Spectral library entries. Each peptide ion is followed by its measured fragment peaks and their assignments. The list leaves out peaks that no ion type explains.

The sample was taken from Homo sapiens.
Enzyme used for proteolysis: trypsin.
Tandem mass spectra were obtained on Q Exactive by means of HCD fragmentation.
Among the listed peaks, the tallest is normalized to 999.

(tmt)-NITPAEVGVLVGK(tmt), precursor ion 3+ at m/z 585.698
141.102 24 internal PA-CO
157.097 48 internal VG
169.097 47 internal PA
185.165 69 internal VL-CO
213.160 32 internal VL
230.170 241 tag ion
270.145 24 internal TPA
270.181 21 internal GVL
286.140 10 internal EVG
298.140 163 internal PAE
316.218 20 a1
344.213 89 b1
376.276 339 y1
397.208 11 internal PAEV
429.302 47 a2
433.297 999 y2
454.228 10 internal PAEVG
457.297 162 b2
514.356 34 y3-H2O
530.351 28 a3
532.366 639 y3
540.335 82 b3-H2O
558.345 590 b3
645.450 281 y4
698.439 22 a5
726.435 255 b5
744.521 22 y5
801.542 67 y6
827.482 73 a6
855.477 746 b6
954.545 66 b7
1011.567 478 b8
1110.633 64 b9
How sure: 99%

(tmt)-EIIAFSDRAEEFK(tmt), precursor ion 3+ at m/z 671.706
120.081 325 immonium F
201.087 72 internal AE
203.067 31 internal SD
230.170 999 tag ion
331.218 211 a1
359.212 458 b1
376.276 447 y1
444.301 135 a2
472.297 394 b2
496.273 67 y6-NH3++
504.787 350 y6++
523.344 302 y2
557.385 32 a3
581.327 84 b8++
585.380 388 b3
634.377 61 y3-H2O
652.389 183 y3
656.418 461 b4
665.702 29 p-H2O+++
679.344 25 y9++
681.368 27 b10++
714.869 117 y10++
745.885 129 b11++
771.412 89 y11++
781.431 148 y4
803.487 172 b5
827.958 183 y12++
852.466 246 y5
890.514 52 b6
1005.544 150 b7
1144.624 32 b8-NH3
1193.605 54 y8-NH3
1428.725 58 y10
How sure: 99%

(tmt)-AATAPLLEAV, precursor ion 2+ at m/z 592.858
155.082 28 internal AT-H2O
173.092 32 internal AT
183.077 21 internal EA-H2O
183.149 51 internal PL-CO
189.124 74 y2
201.088 23 internal EA
211.145 55 internal PL
215.140 37 internal LE-CO
230.171 96 tag ion
243.134 110 internal LE
273.213 28 a1
301.208 72 b1
314.172 12 internal LEA
324.229 23 internal PLL
344.249 24 a2
372.245 91 b2
445.298 28 a3
453.271 23 internal PLLE
455.282 57 b3-H2O
473.293 225 b3
516.335 71 a4
526.320 93 b4-H2O
544.330 999 b4
641.382 126 b5
726.473 168 a6
754.467 843 b6
839.557 20 a7
867.552 70 b7
996.593 19 b8
How sure: 99%